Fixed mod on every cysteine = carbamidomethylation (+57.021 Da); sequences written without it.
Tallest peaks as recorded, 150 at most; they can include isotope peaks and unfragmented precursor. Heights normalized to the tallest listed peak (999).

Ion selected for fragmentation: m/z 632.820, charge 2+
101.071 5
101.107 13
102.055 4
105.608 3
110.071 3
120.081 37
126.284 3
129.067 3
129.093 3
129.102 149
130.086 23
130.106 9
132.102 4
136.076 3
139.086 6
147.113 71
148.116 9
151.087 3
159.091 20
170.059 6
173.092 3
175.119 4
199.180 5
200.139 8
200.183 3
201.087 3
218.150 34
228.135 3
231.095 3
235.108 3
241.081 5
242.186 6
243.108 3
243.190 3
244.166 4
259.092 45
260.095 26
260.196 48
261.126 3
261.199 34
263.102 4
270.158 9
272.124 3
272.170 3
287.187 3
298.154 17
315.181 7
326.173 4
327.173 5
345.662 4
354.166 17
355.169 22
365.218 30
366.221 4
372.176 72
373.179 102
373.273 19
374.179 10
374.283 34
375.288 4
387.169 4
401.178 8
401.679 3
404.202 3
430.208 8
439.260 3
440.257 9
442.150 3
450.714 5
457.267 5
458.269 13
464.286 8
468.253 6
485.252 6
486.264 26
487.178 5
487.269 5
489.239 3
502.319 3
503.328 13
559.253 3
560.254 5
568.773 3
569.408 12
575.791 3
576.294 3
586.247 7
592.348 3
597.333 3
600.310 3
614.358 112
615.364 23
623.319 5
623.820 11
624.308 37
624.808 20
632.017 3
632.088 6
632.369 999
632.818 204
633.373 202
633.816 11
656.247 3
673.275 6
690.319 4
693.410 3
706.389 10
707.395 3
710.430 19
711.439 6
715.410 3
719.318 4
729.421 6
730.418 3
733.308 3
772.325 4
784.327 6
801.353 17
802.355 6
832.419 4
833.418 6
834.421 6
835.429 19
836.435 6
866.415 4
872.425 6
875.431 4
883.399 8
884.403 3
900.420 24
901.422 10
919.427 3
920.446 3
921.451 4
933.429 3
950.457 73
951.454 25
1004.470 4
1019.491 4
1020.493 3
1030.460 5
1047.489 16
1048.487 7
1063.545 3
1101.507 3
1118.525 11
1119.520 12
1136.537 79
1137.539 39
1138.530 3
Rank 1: KWDENQVFAK (0.99)
Mods: none | Chemical formula: C58H85N15O17 | Matched intensity: 35% | Order taken from the database: none
Fragment assignments: 101.071 Q immonium, 101.107 a1, 102.055 E immonium, 120.081 F immonium, 129.102 y1-H2O, 130.086 y1-NH3, 130.106 y1-H2O isotope, 147.113 y1, 148.116 y1 isotope, 159.091 W immonium, 200.139 y2-H2O, 218.150 y2, 287.187 a2, 298.154 b2-NH3, 315.181 b2, 365.218 y3, 366.221 y3 isotope, 401.178 b6²⁺, 401.679 b6²⁺ isotope, 430.208 b3, 450.714 b7²⁺, 464.286 y4, 487.178 internal-DENQ, 559.253 b4, 560.254 y9-NH3²⁺, 568.773 y9²⁺, 592.348 y5, 623.820 p-H2O²⁺, 624.308 p-NH3²⁺, 624.808 p-NH3²⁺ isotope, 632.818 p²⁺, 706.389 y6, 707.395 y6 isotope, 784.327 b6-NH3, 801.353 b6, 802.355 b6 isotope, 835.429 y7, 836.435 y7 isotope, 872.425 a7, 883.399 b7-NH3, 884.403 b7-NH3 isotope, 900.420 b7, 901.422 b7 isotope, 933.429 y8-NH3, 950.457 y8, 951.454 y8 isotope, 1019.491 a8, 1020.493 a8 isotope, 1030.460 b8-NH3, 1047.489 b8, 1048.487 b8 isotope, 1101.507 b9-NH3, 1118.525 b9, 1119.520 y9-NH3, 1136.537 y9, 1137.539 y9 isotope

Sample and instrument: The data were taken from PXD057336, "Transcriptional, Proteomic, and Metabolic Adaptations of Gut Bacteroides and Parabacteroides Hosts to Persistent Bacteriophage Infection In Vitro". Digestion protease: trypsin. Peptides were fragmented with HCD and the spectra were recorded on Orbitrap Exploris 480.